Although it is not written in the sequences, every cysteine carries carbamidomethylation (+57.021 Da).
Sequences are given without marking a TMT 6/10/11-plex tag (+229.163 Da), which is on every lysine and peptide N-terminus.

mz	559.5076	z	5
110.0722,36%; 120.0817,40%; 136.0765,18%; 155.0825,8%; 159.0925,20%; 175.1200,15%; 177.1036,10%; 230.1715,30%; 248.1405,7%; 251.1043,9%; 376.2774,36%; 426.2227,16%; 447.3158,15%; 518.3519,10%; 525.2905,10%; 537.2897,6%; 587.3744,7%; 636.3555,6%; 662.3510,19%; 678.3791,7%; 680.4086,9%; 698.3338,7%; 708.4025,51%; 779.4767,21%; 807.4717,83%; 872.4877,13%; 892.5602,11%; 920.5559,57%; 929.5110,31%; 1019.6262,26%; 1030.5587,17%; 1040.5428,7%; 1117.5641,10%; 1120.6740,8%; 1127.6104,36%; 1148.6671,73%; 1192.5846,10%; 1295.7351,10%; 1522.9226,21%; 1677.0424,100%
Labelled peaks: 110.07 -> imm. H, 120.08 -> imm. F, 155.08 -> int GP, 175.12 -> y1, 230.17 -> intact tag, 426.22 -> y4, 525.29 -> y5, 662.35 -> y6, 680.41 -> a5, 708.40 -> b5, 779.48 -> a6, 807.47 -> b6, 872.49 -> y8, 892.56 -> a7, 920.56 -> b7, 929.51 -> y9, 1019.63 -> b8, 1030.56 -> y10, 1120.67 -> a9, 1127.61 -> y11, 1148.67 -> b9, 1295.74 -> b10
Top candidate: GVHGQVLVEFVSANPTGPLHVGHGR
ID confidence: 99%
Elemental formula: C122[13C]4H198N37[15N]O34
Theoretical neutral mass: 2792.5037 Da
Explained intensity: 67%
Backbone bonds with an ion: 14 of 24
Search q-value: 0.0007
Organism: Cupriavidus necator

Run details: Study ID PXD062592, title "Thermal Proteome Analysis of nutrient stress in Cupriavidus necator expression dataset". Source organism: Cupriavidus necator H16. Sample conditions: strain: H16; material: cells. Enzyme: trypsin. The mass spectrometer used for acquisition was Q Exactive. Peaks come from MaxQuant's processed lists, in which most multiply charged fragments are given as 1+.